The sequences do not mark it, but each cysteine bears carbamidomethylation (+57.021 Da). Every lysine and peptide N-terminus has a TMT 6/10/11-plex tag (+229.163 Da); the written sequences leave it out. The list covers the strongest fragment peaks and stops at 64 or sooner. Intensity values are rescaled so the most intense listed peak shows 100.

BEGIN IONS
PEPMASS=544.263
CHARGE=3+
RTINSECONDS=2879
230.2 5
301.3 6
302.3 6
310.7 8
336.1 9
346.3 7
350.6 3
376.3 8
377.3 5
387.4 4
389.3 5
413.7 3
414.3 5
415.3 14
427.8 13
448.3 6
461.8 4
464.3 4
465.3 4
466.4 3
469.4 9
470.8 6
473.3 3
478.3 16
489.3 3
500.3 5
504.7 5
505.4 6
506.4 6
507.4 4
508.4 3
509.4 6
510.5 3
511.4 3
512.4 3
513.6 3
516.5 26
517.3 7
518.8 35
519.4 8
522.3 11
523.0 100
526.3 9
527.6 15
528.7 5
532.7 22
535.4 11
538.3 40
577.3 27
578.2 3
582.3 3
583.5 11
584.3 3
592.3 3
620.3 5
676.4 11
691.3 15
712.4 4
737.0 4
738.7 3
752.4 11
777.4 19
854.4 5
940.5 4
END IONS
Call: ENM[Oxidation]AYTVECLR, very high, 99%
Elemental formula: C65[13C]4H112N17[15N]O23S2; Theoretical neutral mass: 1629.7694 Da; Cleavages seen: 7 of 10; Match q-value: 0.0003; Protein match: Cytochrome b-c1 complex subunit 2, mitochondrial (UQCRC2, P22695); Residues whose order the peaks leave open: E1-N2, C9-R11
Identified fragments: 389.3 y6++ | 427.8 b5++ | 448.3 y3 | 469.4 b6-H2O++ | 470.8 y7++ | 473.3 b2 | 478.3 b6++ | 518.8 b7-H2O++ | 527.6 b7++ | 538.3 p-H2O+++ | 577.3 y4 | 578.2 y4 isotope | 583.5 b8-H2O++ | 620.3 b3 | 676.4 y5 | 691.3 b4 | 777.4 y6 | 854.4 b5 | 940.5 y7

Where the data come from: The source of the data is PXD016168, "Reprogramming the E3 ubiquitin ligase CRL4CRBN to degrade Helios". This one is from Homo sapiens. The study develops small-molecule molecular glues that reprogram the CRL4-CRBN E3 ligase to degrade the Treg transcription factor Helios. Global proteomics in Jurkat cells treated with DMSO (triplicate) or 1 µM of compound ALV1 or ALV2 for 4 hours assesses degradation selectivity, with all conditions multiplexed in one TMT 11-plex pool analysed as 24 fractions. Cleaved with trypsin. MS2 spectra: CID, acquired on Orbitrap Fusion Lumos. The fragment scans are low resolution (about ±0.5 m/z).